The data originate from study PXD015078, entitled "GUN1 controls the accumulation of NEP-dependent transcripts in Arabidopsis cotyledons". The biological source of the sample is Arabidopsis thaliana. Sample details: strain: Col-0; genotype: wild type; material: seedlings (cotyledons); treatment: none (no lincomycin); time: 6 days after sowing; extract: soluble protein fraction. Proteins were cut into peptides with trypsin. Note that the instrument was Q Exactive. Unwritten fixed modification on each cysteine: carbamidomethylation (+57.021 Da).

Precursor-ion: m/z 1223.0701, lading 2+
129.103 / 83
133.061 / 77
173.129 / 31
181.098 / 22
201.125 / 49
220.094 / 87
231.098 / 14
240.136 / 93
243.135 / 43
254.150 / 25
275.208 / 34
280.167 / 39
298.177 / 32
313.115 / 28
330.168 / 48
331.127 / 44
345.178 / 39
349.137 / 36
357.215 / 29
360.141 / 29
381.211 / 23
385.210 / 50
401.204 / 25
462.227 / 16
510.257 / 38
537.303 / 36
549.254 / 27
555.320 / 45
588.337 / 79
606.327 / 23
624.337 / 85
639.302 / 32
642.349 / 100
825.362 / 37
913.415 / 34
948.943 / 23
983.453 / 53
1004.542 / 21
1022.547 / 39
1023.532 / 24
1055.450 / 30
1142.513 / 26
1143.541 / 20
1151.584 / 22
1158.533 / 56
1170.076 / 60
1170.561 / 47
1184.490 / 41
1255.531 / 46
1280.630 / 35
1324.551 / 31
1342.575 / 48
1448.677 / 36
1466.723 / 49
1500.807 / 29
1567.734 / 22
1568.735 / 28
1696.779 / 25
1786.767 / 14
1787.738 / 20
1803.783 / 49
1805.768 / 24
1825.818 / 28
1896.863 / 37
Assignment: EKPTVSPPSVEEGETEEASLESN - 0.99
Chemical formula: C101H161N25O45 | Precursor mass error: +7.3 ppm | Peptide ends: one end was not made by the enzyme | Residues the ladder does not order: K2-V5, P7-V10, G13-E14
Peak labels: 642.349 (b_6) | 240.136 (b_2-H2O) | 220.094 (y_2) | 624.337 (b_6-H2O) | 133.061 (y_1) | 1158.533 (y_22++) | 983.453 (b_19-H2O++) | 385.210 (int(PTVS)) | 1466.723 (b_14) | 201.125 (int(TV)) | 1803.783 (y_17) | 330.168 (int(SLE)) | 555.320 (b_5) | 331.127 (y_3-H2O) | 243.135 (int(LE)) | 280.167 (int(PTV-H2O)) | 1022.547 (b_10) | 510.257 (int(PPSVE)) | 1896.863 (b_18) | 349.137 (y_3) | 537.303 (b_5-H2O) | 1448.677 (b_14-H2O) | 1280.630 (b_12) | 913.415 (b_17++) | 639.302 (int(PPSVEE)) | 298.177 (int(PTV)) | 173.129 (int(TV-CO)) | 360.141 (int(ETE)) | 1825.818 (b_17) | 1568.735 (b_15 M+1) | 549.254 (y_5) | 401.204 (int(EASL)) | 1696.779 (b_16) | 381.211 (int(VSPP)) | 948.943 (b_18++) | 1567.734 (b_15) | 1151.584 (b_11) | 1004.542 (b_10-H2O) | 462.227 (y_4) | 231.098 (int(ET)) | 1786.767 (y_17-NH3)